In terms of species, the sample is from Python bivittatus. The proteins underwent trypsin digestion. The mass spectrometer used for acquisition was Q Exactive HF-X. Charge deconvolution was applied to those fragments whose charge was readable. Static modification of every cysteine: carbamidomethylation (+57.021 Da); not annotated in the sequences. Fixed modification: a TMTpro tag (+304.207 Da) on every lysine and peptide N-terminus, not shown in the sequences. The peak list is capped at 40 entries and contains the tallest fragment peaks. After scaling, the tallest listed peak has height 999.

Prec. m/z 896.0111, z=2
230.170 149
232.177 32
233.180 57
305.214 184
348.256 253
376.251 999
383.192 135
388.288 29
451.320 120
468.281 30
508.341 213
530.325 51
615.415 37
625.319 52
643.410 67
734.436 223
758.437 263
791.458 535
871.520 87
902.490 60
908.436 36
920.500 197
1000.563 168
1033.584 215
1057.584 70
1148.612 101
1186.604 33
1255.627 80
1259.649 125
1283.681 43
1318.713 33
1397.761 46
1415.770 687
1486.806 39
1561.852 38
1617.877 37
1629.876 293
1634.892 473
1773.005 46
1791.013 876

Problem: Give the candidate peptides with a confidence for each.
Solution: APGLDIEGPEGK 99%

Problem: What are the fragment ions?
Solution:
| m/z | ion |
|---|---|
| 451.320 | y1 |
| 508.341 | y2 |
| 734.436 | y4 |
| 791.458 | y5 |
| 920.500 | y6 |
| 1033.584 | y7 |
| 1148.612 | y8 |
| 1318.713 | y10 |
| 1415.770 | y11 |
| 376.251 | b1 |
| 530.325 | b3 |
| 643.410 | b4 |
| 758.437 | b5 |
| 871.520 | b6 |
| 1000.563 | b7 |
| 1057.584 | b8 |
| 1283.681 | b10 |
| 902.490 | y6-H2O |
| 1397.761 | y11-H2O |
| 348.256 | a1 |
| 615.415 | a4 |
| 1791.013 | prec |
| 383.192 | PGLD internal |
| 625.319 | PGLDIE internal |
| 305.214 | tag ion |

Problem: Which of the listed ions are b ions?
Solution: b1, b3, b4, b5, b6, b7, b8 and b10.

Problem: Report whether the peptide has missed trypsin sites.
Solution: Missed cleavages: none.

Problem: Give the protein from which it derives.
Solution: LOW QUALITY PROTEIN: neuroblast differentiation-associated protein AHNAK-like (LOC103063636, A0A9F5N5L0), residues 254 to 265.

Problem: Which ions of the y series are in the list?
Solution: y1, y2, y4, y5, y6, y7, y8, y10 and y11.